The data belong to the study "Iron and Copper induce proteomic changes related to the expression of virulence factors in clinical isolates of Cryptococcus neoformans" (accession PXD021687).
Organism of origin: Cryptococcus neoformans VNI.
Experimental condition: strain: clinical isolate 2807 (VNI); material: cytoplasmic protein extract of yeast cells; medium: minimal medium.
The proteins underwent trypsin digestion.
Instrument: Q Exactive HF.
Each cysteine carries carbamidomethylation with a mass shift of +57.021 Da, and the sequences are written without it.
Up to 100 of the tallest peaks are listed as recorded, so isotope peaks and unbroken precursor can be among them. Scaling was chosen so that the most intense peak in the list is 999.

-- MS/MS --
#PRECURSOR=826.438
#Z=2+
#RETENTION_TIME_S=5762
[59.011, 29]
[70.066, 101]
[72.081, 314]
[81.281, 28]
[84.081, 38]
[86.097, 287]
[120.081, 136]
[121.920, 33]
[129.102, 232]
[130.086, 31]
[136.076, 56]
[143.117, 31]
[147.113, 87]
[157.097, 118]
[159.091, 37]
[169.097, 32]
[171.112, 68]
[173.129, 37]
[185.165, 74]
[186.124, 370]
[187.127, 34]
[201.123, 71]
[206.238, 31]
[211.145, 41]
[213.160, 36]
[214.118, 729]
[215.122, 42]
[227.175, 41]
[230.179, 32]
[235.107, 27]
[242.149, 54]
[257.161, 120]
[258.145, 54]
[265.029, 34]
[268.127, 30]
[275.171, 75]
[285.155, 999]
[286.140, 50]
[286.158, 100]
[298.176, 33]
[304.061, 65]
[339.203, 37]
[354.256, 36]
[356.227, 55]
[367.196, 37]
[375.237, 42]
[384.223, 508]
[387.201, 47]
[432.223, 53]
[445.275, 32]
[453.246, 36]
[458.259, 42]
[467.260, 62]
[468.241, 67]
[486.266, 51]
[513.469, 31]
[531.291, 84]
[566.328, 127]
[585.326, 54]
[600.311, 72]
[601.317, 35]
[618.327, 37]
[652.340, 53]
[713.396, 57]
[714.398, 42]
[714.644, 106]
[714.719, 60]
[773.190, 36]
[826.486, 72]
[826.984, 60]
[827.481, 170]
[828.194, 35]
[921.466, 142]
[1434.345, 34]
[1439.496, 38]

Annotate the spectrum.
* 285.155 = b3
* 214.118 = b2
* 384.223 = b4
* 186.124 = a2
* 72.081 = immonium V
* 86.097 = immonium L/I
* 129.102 = y1-18
* 921.466 = y8
* 120.081 = immonium F
* 257.161 = a3
* 70.066 = immonium P
* 286.158 = b3 13C
* 147.113 = y1
* 531.291 = b5
* 275.171 = y2
* 600.311 = b6-18
* 201.123 = int(SL)
* 171.112 = int(VA)
* 713.396 = b7-18
* 136.076 = immonium Y
* 356.227 = y3-18
* 258.145 = y2-17
* 215.122 = b2 13C
* 714.398 = b7-18 13C
* 211.145 = int(LP)
* 84.081 = immonium K-17
* 173.129 = int(SL-28)
* 618.327 = b6
* 367.196 = b4-17
* 601.317 = b6-18 13C
* 187.127 = a2 13C
* 298.176 = int(SLP)
* 445.275 = y4
* 130.086 = y1-17
* 143.117 = int(VA-28)
* 268.127 = b3-17
* 235.107 = int(FS)

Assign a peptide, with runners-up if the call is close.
{"NVAVFSLPSYEAVQK": "very strong, 99%"}